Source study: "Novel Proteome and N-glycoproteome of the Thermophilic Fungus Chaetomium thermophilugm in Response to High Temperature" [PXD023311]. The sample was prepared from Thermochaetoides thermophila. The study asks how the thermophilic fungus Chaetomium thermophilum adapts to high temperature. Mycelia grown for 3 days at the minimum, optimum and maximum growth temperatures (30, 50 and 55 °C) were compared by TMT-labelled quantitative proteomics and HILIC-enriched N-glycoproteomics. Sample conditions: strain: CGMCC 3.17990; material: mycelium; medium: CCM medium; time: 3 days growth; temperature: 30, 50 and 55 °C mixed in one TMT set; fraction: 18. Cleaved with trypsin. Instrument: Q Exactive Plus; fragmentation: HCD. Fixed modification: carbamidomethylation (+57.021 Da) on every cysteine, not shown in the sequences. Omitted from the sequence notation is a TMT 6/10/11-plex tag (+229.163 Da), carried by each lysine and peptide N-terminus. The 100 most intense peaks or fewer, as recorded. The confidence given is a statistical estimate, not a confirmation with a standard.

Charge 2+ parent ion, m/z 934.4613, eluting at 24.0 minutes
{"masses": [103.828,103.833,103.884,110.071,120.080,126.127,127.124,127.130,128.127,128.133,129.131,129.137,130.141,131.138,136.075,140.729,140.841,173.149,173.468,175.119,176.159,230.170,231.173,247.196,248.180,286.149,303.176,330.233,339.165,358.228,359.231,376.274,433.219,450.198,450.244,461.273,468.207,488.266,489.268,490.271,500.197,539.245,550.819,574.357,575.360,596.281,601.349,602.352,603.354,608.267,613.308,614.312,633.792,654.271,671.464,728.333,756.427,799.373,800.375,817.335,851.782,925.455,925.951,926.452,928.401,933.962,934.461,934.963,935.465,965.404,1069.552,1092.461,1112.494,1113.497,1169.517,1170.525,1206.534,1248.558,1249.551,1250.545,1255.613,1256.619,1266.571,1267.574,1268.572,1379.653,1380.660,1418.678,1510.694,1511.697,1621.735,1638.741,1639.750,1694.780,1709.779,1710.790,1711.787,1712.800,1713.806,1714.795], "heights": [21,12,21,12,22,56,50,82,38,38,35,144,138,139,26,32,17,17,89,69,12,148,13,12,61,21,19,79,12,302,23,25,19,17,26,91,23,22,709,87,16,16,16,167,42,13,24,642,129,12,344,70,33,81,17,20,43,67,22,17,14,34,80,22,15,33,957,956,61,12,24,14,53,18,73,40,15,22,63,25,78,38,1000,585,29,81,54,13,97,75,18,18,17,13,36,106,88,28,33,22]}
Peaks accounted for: 120.080: imm. F, 126.127: reporter ion, 127.124: reporter ion, 127.130: reporter ion, 128.127: reporter ion, 128.133: reporter ion, 129.131: reporter ion, 129.137: reporter ion, 130.141: reporter ion, 131.138: reporter ion, 136.075: imm. Y, 175.119: y1, 230.170: cleaved tag, 231.173: cleaved tag M+1, 286.149: y2-NH3, 303.176: y2, 330.233: a1, 339.165: int(PGPS), 358.228: b1, 359.231: b1 M+1, 433.219: y3-NH3, 450.244: y3, 461.273: a2, 468.207: int(PGPSE), 489.268: b2, 490.271: b2 M+1, 500.197: int(PSEAD), 539.245: int(PGPSEA), 574.357: a3, 575.360: a3 M+1, 596.281: y4-NH3, 602.352: b3, 603.354: b3 M+1, 613.308: y4, 614.312: y4 M+1, 633.792: y11²⁺, 728.333: y5, 756.427: b5, 799.373: y6, 800.375: y6 M+1, 925.455: precursor-H2O²⁺, 925.951: precursor-NH3²⁺, 926.452: precursor-NH3²⁺ M+1, 934.461: precursor²⁺, 934.963: precursor²⁺ M+1, 935.465: precursor²⁺ M+2, 1069.552: b8, 1112.494: y9, 1113.497: y9 M+1, 1169.517: y10, 1170.525: y10 M+1, 1248.558: y11-H2O, 1249.551: y11-NH3, 1250.545: y11-NH3 M+1, 1255.613: b10, 1256.619: b10 M+1, 1266.571: y11, 1267.574: y11 M+1, 1268.572: y11 M+2, 1379.653: y12, 1380.660: y12 M+1, 1418.678: b11, 1510.694: y13, 1511.697: y13 M+1
Best match: QMIPGPSEADYFQR
Estimated probability: 99%
Elemental formula: C80[13C]4H127N20[15N]O25S | Matched intensity: 89% | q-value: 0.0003 | Source protein: Uncharacterized protein (CTHT_0019630, G0S347) | Location: 73-86 | Protein's organism: Chaetomium thermophilum | Measured neutral mass: 1866.908 Da | Stretches of unproven order: P6-E8